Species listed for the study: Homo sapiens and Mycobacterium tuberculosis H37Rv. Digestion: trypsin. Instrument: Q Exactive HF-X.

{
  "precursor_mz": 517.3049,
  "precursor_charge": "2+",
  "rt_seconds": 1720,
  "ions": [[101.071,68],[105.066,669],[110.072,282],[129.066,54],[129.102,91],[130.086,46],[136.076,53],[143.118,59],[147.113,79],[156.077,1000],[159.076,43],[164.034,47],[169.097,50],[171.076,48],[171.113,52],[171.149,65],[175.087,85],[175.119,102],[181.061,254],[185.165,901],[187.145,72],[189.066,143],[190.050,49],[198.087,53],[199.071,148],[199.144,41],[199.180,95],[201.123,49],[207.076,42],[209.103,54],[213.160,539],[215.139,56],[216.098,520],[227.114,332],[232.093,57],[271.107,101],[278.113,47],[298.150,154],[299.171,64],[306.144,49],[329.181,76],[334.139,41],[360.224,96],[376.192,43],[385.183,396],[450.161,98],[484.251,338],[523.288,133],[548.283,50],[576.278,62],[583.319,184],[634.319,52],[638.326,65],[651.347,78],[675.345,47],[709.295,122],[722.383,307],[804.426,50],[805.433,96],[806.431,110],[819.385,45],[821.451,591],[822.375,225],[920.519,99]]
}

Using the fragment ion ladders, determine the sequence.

The precursor ion (m/z 517.3049, charge 2+) has a neutral mass of 1032.595 Da.

Take water plus a proton (19.018) as the start and read the y series from the C-terminus:
y1 147.113: +128.095 = K
y3 360.224: +213.111 = a gap, perhaps G + R, or N + V
y4 523.288: +163.064 = Y
y5 651.347: +128.059 = Q
y6 722.383: +71.036 = A
y7 821.451: +99.068 = V
y8 920.519: +99.068 = V
How far from the last y ion to MH+? 113.08 = L/I

Sequence with mass gaps: LVVAQY{213.111}K. Read L as L or I.

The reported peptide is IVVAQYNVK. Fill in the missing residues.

213.111 Da is NV, whose residues add up to 213.111.
Peptide mass: 1032.597 Da (calculated).

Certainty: very strong, 99%
Identified fragments:
101.071: Q immonium
129.102: y1-H2O
130.086: y1-NH3
136.076: Y immonium
147.113: y1
185.165: a2
213.160: b2
299.171: internal-VAQ
360.224: y3
523.288: y4
634.319: y5-NH3
651.347: y5
722.383: y6
804.426: y7-NH3
821.451: y7
920.519: y8